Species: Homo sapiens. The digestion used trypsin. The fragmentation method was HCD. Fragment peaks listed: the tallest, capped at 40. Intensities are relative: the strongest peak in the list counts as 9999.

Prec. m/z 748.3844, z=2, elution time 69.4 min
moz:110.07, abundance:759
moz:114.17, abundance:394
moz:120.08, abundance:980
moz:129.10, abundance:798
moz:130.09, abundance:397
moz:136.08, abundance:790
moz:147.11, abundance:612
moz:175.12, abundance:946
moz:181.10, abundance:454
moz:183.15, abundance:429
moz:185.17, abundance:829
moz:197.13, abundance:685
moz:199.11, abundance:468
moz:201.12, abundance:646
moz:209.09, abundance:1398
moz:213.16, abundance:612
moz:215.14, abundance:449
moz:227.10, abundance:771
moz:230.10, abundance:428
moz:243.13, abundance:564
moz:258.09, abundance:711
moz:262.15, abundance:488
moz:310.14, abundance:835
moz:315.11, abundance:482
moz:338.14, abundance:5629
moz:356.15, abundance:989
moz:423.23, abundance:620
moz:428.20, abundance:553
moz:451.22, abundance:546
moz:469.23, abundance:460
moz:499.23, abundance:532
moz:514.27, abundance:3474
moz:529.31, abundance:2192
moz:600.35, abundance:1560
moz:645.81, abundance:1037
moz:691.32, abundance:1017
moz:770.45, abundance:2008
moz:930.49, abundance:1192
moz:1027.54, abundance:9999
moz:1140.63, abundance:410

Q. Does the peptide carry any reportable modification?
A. Yes, as follows: carbamidomethylation on C6.

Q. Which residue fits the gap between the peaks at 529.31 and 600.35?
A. The spacing comes out at 71.04. That corresponds to alanine (A), residue mass 71.04.

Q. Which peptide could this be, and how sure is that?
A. EPELPC(+57.02)GLAPAVSR, 0.99

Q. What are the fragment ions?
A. 175.12 (y_1), 199.11 (a_2), 209.09 (b_2-H2O), 215.14 (internal EL-CO), 227.10 (b_2), 230.10 (internal PC(+57.02)-CO), 243.13 (internal EL), 258.09 (internal PC(+57.02)), 262.15 (y_2), 315.11 (internal PC(+57.02)G), 338.14 (b_3-H2O), 356.15 (b_3), 428.20 (internal LPC(+57.02)G), 451.22 (b_4-H2O), 469.23 (b_4), 499.23 (internal PC(+57.02)GLA), 514.27 (y_10(2+)), 529.31 (y_5), 600.35 (y_6), 770.45 (y_8), 930.49 (y_9), 1027.54 (y_10), 1140.63 (y_11)

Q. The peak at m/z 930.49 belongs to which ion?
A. m/z 930.49 is identified as y_9, representing the last 9 residues (CGLAPAVSR), charge 1+.

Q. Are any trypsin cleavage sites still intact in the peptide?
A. No site was missed.

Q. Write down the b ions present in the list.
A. b2, b3 and b4.

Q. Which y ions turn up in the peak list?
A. y1, y2, y5, y6, y8, y9, y10 and y11.